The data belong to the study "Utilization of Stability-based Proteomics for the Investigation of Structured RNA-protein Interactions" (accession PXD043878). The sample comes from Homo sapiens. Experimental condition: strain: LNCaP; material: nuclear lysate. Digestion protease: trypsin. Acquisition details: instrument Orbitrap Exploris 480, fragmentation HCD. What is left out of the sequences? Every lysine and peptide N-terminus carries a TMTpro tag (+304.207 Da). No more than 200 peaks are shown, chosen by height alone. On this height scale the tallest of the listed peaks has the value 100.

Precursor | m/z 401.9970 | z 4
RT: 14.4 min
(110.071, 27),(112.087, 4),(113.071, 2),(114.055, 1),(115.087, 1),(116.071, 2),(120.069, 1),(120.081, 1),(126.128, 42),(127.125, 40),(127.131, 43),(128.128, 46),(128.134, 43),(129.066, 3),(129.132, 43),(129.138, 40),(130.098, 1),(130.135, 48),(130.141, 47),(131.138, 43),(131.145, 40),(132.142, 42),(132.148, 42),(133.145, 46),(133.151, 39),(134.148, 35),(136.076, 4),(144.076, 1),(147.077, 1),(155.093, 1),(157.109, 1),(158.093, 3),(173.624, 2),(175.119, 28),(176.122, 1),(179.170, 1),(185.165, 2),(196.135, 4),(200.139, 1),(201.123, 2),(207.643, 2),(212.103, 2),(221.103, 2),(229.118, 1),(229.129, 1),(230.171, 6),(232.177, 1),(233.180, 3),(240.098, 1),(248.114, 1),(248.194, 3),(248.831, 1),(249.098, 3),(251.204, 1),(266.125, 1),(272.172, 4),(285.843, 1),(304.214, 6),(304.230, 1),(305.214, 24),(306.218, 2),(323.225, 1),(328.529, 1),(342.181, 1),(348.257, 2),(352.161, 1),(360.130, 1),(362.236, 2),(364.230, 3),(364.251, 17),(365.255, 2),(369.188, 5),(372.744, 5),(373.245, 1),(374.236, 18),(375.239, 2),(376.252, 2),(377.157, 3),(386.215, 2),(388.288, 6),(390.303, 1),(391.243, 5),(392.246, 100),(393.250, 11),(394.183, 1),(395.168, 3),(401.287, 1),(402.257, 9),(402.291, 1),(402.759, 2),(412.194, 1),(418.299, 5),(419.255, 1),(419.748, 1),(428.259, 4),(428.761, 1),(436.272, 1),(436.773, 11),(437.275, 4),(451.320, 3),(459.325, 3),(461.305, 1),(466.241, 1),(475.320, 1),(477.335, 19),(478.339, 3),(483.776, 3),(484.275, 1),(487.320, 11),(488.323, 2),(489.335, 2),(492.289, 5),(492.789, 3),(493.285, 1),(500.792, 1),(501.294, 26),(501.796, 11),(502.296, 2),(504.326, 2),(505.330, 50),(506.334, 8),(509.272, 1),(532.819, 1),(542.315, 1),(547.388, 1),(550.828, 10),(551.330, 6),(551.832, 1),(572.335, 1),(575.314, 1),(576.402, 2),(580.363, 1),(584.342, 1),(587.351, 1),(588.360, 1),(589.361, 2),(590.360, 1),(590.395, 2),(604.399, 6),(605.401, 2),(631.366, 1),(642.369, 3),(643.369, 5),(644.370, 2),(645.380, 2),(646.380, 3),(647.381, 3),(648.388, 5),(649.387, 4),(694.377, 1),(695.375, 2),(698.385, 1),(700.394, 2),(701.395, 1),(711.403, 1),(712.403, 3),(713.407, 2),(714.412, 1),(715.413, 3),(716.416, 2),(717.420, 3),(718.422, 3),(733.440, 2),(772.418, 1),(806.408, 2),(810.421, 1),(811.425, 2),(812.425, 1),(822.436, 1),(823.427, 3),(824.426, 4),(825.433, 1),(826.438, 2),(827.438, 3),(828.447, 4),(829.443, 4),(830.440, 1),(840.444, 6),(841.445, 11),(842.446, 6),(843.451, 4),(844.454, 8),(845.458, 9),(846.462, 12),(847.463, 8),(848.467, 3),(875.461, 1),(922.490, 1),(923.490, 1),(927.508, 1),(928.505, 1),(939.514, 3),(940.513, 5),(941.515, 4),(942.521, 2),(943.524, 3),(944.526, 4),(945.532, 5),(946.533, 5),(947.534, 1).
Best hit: SLVEQHKR, 0.99
Modified residues: only the fixed ones; Molecular formula: C58[13C]14H123N17[15N]4O19; Theoretical neutral mass: 1603.9655 Da; Precursor mass error: -4.1 ppm; Bonds covered: 7 of 7; Protein: Nuclear mitotic apparatus protein 1 (NUMA1, Q14980); Protein's organism: Homo sapiens
Fragment assignments:
mz,ion
175.119,y1
304.214,y2++
372.744,y3++
248.831,y3+++
436.773,y4++
501.294,y5++
550.828,y6++
392.246,b1
505.330,b2
604.399,b3
733.440,b4
157.109,y1-H2O
158.093,y1-NH3
590.395,y2-NH3
364.230,y3-NH3++
428.259,y4-NH3++
492.289,y5-H2O++
542.315,y6-NH3++
487.320,b2-H2O
364.251,a1
477.335,a2
576.402,a3
201.123,int VE-CO
229.118,int VE
266.125,int QH
377.157,int EQH-H2O
395.168,int EQH
110.071,immonium H
112.087,immonium R-NH3
305.214,intact tag
126.128,tag reporter
127.125,tag reporter
127.131,tag reporter
128.128,tag reporter
128.134,tag reporter
129.132,tag reporter
129.138,tag reporter
130.135,tag reporter
130.141,tag reporter
131.138,tag reporter
131.145,tag reporter
132.142,tag reporter
132.148,tag reporter
133.145,tag reporter
133.151,tag reporter
134.148,tag reporter
176.122,y1 iso1
306.218,intact tag iso1
365.255,a1 iso1
373.245,y3++ iso1
393.250,b1 iso1
428.761,y4-NH3++ iso1
437.275,y4++ iso1
478.339,a2 iso1
488.323,b2-H2O iso1
492.789,y5-H2O++ iso1
501.796,y5++ iso1
502.296,y5++ iso2
506.334,b2 iso1
551.330,y6++ iso1
551.832,y6++ iso2
605.401,b3 iso1